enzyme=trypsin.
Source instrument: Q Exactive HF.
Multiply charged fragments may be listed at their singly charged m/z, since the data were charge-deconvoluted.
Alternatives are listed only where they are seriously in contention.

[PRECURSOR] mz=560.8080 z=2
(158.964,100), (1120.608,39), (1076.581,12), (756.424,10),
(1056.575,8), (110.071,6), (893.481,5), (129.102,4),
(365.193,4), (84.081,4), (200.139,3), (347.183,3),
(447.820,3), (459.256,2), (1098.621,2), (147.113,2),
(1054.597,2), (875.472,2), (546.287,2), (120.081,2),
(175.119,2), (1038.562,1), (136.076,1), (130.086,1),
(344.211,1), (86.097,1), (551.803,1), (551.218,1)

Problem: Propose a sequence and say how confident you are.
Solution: {"NIHPISPNTK": 0.99}

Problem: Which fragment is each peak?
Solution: p at 1120.608, y7 at 756.424, immonium H at 110.071, y8 at 893.481, y1-H2O at 129.102, b3 at 365.193, immonium K-NH3 at 84.081, a2 at 200.139, b3-H2O at 347.183, y4 at 459.256, y1 at 147.113, y8-H2O at 875.472, y5 at 546.287, y1-NH3 at 130.086, immonium L/I at 86.097, p-H2O^2 at 551.803

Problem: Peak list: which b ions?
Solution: b3.

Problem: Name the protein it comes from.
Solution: Putative signal transduction response regulator, receiver domain (NVIE_0132, A0A060HFD6), residues 209 to 218.

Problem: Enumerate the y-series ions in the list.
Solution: y1, y4, y5, y7 and y8.